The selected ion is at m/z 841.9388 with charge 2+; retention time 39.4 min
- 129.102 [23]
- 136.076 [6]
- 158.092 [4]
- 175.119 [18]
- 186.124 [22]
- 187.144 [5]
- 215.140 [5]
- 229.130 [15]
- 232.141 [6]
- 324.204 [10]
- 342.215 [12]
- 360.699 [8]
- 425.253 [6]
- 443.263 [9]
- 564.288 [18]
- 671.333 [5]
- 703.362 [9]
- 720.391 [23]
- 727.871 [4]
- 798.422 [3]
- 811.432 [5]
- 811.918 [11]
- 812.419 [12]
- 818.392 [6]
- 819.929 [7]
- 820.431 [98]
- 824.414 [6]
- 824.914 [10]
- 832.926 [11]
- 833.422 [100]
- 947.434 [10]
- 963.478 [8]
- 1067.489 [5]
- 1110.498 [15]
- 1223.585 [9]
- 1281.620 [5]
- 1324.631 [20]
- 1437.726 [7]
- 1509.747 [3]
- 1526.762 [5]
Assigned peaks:
- 175.119: y1 +R
- 232.141: y2 +G
- 564.288: y5 +GFQ
- 720.391: y6 +R
- 671.333: y11 2+
- 727.871: y12 2+ +I
- 229.130: b2 +[Carbamyl]-GK
- 342.215: b3 +I
- 443.263: b4 +T
- 963.478: b8
- 158.092: y1-NH3
- 703.362: y6-NH3
- 818.392: y7-NH3
- 947.434: y8-NH3
- 1110.498: y9-NH3
- 1223.585: y10-NH3
- 1324.631: y11-NH3
- 1437.726: y12-NH3
- 324.204: b3-H2O
- 425.253: b4-H2O
- 832.926: prec-H2O 2+
- 833.422: prec-NH3 2+
- 187.144: internal-IT-CO
- 215.140: internal-IT
- 136.076: Imm-Y
Likeliest peptide: [Carbamyl]-GKITLYEDRGFQGR
Estimated confidence: 50%
Alternative assignments: GK[Carbamyl]ITLYEDRGFQGR 40%
The peaks do not settle the modification site.
Protein: Gamma-crystallin D (CRYGD, P07320)
Species: Homo sapiens
Observed mass: 1681.863 Da

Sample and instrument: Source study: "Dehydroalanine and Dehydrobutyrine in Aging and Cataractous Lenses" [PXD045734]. Material from Homo sapiens was analysed. Sample conditions: material: lens fiber cells; extract: urea-insoluble fraction; lens region: outer nucleus. The digest was prepared with trypsin. Acquisition: HCD on Q Exactive.